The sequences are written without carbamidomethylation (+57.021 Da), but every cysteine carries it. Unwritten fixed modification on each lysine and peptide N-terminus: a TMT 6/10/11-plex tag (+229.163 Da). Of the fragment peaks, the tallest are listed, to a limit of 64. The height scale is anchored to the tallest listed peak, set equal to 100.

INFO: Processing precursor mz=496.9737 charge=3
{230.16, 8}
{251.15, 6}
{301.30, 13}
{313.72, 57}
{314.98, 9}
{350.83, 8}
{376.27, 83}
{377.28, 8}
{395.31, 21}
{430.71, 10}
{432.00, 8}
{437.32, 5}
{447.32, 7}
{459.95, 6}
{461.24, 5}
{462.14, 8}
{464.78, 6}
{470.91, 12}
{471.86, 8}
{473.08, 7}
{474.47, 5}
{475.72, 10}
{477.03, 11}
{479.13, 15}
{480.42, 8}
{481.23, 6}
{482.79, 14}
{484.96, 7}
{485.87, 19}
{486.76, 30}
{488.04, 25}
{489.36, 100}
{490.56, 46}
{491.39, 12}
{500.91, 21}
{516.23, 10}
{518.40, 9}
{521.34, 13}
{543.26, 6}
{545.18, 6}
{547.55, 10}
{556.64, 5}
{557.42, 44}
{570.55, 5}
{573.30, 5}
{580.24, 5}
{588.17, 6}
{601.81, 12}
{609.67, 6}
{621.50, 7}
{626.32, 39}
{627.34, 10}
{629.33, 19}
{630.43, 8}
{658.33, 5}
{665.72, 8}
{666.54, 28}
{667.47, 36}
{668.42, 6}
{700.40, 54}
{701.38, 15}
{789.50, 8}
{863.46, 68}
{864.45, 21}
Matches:
1. AQSIAYHLK: confident, 99%
Modified residues: only the fixed ones
Calculated mass: 1487.8866 Da
Mass error: +8.5 ppm
Cleavages seen: 7 of 8
Stretches of unproven order: Q2-S3
Annotated peaks:
376.27: y1+ +K
489.36: y2+ +L
626.32: y3+ +H
313.72: y3++
789.50: y4+ +Y
395.31: y4++
430.71: y5++ +A
301.30: b1+ +A
516.23: b3+ +QS
629.33: b4+ +I
700.40: b5+ +A
350.83: b5++
863.46: b6+ +Y
500.91: b7++ +H
557.42: b8++ +L
377.28: y1+ iso1
627.34: y3+ iso1
630.43: b4+ iso1
701.38: b5+ iso1
864.45: b6+ iso1

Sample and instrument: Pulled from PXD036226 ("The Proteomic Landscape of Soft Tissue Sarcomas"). The analysed material came from Homo sapiens. Proteins were subjected to digestion with trypsin. For these measurements the instrument was Orbitrap Fusion Lumos and fragmentation was done by CID. Expect fragment mass errors of up to 0.5 m/z.